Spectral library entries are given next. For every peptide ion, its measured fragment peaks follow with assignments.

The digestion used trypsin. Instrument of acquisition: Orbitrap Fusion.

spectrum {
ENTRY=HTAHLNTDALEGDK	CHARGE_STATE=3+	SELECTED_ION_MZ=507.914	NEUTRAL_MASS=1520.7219
# m/z,Abund [%],ion
110.0713,100,immonium H
115.0866,7,
120.0808,17,
129.1021,46,y1-H2O
130.0861,28,y1-NH3
136.0752,6,
143.0816,12,
143.1174,10,
147.1124,32,y1
157.1329,6,AL-CO internal
169.0965,3,
171.1121,8,
173.0912,3,TA internal
175.1185,8,
183.1119,3,
185.1276,6,AL internal
201.0869,4,
204.1341,4,
210.1111,17,
217.0811,3,TD internal
224.1078,19,b4 2+
226.1182,7,
228.1340,3,LN internal
239.1133,13,b2
243.1326,3,LE internal
244.1648,6,
248.1127,7,
262.1394,10,y2
280.6491,6,b5 2+
292.1394,6,b3-H2O
300.1522,6,DAL internal
310.1496,14,b3
315.1624,3,
319.1600,20,y3
328.6655,9,b6-H2O 2+
337.6721,14,b6 2+
338.1442,8,
341.2173,8,
370.6863,10,
401.2035,6,TDAL internal
419.2120,12,a4
423.8303,3,
427.6966,3,
429.1993,12,b4-H2O
430.1950,13,y4-H2O
436.7034,8,b8-H2O 2+
437.1977,7,b8-NH3 2+
445.7069,18,b8 2+
447.2091,36,b4
448.2052,19,y4
472.7156,6,b9-NH3 2+
479.8206,12,
481.2249,12,b9 2+
502.2375,3,precursor-NH3 3+
560.2951,3,b5
561.2861,8,y5
632.3265,17,y6
643.3124,11,
740.3656,3,
747.3508,11,y7
747.7346,3,
848.3944,10,y8
945.4141,4,y9-NH3
962.4370,6,y9
}
Chance of being right: 99%

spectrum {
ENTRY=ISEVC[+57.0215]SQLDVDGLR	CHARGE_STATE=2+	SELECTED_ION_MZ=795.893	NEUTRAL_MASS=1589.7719
# m/z,Abund [%],ion
169.1331,8,
173.1293,14,a2
175.1191,21,y1
183.1128,21,b2-H2O
185.1649,11,
197.1282,10,
199.1070,11,
201.1232,20,b2
204.1365,8,
216.0988,9,SQ internal
217.0819,13,SE internal
219.1152,9,
228.1338,9,
284.1642,11,
312.1561,60,b3-H2O
330.1687,14,b3
345.2243,45,y3
399.1906,11,
559.3208,19,y5
745.3830,57,
1002.5229,43,y9
1105.5441,16,
1162.5420,100,
1163.5647,48,
}
Chance of being right: 99%

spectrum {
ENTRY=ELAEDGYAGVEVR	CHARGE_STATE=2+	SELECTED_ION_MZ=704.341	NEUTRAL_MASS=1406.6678
# m/z,Abund [%],ion
157.1329,3,
159.0903,4,
169.0968,25,
169.1334,5,
173.0919,4,
173.1270,4,
175.1187,23,y1
183.1124,4,
183.1488,3,
185.1644,16,
197.1282,23,
201.0862,13,
201.1230,5,
211.1440,4,
212.1017,3,
213.1585,22,
215.1387,39,a2
225.1225,3,b2-H2O
226.1185,3,
229.1175,4,
240.1338,3,
242.1490,4,
243.1331,15,b2
244.1314,3,
246.1266,18,
246.1535,8,
250.1540,4,
258.1444,4,
268.1651,47,
274.1212,9,
274.1877,19,y2
283.1414,3,
296.1599,4,b3-H2O
296.1959,10,
312.1772,17,
312.2259,20,
314.1722,3,b3
316.1124,4,AED internal
339.2377,18,
343.1588,3,
367.2320,14,
403.2278,4,y3
425.3116,4,
502.2957,4,y4
559.3185,16,y5
616.3354,3,
630.3542,29,y6
730.3334,10,
746.6141,4,
793.4284,3,y7
829.3930,4,
831.3672,8,b8-H2O
832.3814,11,
850.4440,33,y8
886.3893,24,
965.4717,25,y9
979.3846,4,
985.4738,19,
997.4682,5,
1041.5204,100,
1094.5100,17,y10
1140.6095,4,
1165.5509,23,y11
1197.6189,10,
}
Chance of being right: 99%